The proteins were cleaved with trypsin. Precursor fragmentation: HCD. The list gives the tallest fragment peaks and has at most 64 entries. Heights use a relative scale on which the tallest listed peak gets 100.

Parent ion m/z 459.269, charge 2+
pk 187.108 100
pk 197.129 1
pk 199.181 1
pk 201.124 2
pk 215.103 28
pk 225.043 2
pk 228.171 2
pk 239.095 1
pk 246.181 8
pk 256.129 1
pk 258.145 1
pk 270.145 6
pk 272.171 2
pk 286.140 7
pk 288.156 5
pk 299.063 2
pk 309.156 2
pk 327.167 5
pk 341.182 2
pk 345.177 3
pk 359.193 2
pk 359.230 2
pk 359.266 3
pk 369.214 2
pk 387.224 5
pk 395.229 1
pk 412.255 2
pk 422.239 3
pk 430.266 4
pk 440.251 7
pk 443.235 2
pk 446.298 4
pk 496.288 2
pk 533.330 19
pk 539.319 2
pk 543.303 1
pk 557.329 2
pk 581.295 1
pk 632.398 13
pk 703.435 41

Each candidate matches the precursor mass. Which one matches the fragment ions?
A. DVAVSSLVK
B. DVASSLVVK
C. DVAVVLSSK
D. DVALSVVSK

A
Matches among the b and y ions: 8 for A, 5 for B, 5 for C and 4 for D.

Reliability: 0.99
Fragment annotation: 187.108 is a2 | 703.435 is y7 | 215.103 is b2 | 533.330 is y5 | 632.398 is y6 | 246.181 is y2 | 286.140 is b3 | 270.145 is internal-SSL-H2O | 288.156 is internal-SSL | 387.224 is internal-VSSL | 446.298 is y4 | 359.266 is y3 | 345.177 is internal-AVSS | 201.124 is internal-SL | 228.171 is y2-H2O | 258.145 is a3